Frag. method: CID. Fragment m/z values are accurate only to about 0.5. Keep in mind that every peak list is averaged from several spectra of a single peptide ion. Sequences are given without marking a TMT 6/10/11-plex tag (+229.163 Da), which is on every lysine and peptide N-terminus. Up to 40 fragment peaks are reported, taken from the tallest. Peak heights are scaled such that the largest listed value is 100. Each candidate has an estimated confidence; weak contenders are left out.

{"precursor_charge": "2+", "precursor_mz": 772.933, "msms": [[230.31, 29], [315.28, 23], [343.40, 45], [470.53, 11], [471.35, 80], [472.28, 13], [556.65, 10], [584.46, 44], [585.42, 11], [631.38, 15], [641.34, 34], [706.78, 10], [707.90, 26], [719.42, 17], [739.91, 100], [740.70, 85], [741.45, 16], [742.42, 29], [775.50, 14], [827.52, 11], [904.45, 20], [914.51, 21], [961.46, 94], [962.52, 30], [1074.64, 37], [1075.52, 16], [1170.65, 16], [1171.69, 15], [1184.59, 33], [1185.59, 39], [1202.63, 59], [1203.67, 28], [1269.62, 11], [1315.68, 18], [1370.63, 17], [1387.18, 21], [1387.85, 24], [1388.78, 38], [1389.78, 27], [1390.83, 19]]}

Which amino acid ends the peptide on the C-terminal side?
R, that is, arginine.

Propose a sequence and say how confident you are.
IQLGEGSAGQVTR - near certain, 99%

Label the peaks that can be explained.
631.38: y6
775.50: y8
904.45: y9
961.46: y10
1074.64: y11
1202.63: y12
343.40: b1
471.35: b2
584.46: b3
641.34: b4
827.52: b6
914.51: b7
1170.65: b10
1269.62: b11
1370.63: b12
1185.59: y12-NH3
315.28: a1
742.42: a5
472.28: b2 M+1
585.42: b3 M+1
962.52: y10 M+1
1075.52: y11 M+1
1203.67: y12 M+1